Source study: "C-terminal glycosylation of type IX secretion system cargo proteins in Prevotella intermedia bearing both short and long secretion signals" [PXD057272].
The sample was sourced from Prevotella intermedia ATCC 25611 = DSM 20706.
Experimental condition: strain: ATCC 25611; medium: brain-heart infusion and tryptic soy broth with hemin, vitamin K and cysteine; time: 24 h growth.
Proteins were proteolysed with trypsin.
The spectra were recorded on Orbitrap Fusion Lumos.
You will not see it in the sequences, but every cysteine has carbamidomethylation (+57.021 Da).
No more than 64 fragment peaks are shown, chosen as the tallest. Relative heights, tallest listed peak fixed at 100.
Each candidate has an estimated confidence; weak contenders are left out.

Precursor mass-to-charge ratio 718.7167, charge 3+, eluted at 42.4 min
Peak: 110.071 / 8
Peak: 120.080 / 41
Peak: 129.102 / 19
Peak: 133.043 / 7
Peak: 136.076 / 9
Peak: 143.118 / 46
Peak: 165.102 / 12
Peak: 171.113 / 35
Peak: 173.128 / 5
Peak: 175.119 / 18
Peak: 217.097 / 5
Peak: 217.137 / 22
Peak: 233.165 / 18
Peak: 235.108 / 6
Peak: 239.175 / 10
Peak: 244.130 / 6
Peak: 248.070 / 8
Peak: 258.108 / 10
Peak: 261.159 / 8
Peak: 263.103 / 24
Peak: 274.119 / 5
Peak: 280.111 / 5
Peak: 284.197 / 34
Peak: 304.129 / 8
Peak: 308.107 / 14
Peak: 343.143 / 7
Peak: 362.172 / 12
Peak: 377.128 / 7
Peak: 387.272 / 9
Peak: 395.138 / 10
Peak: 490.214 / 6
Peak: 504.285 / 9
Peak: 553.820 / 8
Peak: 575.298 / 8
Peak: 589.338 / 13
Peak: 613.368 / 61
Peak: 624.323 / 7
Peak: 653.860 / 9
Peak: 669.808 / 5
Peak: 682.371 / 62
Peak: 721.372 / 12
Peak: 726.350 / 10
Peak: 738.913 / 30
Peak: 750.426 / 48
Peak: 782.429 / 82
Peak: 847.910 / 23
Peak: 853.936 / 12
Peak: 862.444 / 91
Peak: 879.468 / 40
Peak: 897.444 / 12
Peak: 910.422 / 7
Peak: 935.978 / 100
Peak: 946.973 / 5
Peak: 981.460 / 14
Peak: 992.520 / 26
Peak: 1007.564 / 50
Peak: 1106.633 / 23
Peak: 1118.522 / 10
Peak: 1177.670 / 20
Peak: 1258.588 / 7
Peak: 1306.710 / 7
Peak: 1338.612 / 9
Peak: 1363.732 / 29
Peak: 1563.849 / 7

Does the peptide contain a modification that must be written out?
No, there is none to report.

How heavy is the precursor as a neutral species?
The m/z less the proton mass (1.00728), all multiplied by 3, is 2153.128 Da.

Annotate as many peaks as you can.
110.071 imm H | 120.080 imm F | 133.043 imm C(cam) | 143.118 a2 | 171.113 b2 | 175.119 y1 | 233.165 internal IF-CO | 248.070 internal CS | 258.108 internal GEA | 261.159 internal IF | 280.111 internal FC-CO | 284.197 b3 | 308.107 internal FC | 377.128 internal FCS-H2O | 387.272 y3 | 395.138 internal FCS | 504.285 y8++ | 553.820 y9++ | 589.338 y10++ | 613.368 y5 | 624.323 y16+++ | 653.860 y11++ | 682.371 y12++ | 738.913 y13++ | 750.426 y6 | 782.429 y14++ | 853.936 y15-NH3++ | 862.444 y15++ | 879.468 y7 | 935.978 y16++ | 992.520 y17++ | 1007.564 y8 | 1106.633 y9 | 1177.670 y10 | 1306.710 y11 | 1363.732 y12 | 1563.849 y14

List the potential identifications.
GIIFCSIGEAVKEHPELVR (prob. 99%)
Probably mixed in: FDVVSGVIGYHAFVCHGYK/3 at m/z 719.02, with 263.103 b2 | 362.172 b3 | 910.422 y7 | 981.460 y8 | 1118.522 y9 | 1338.612 y11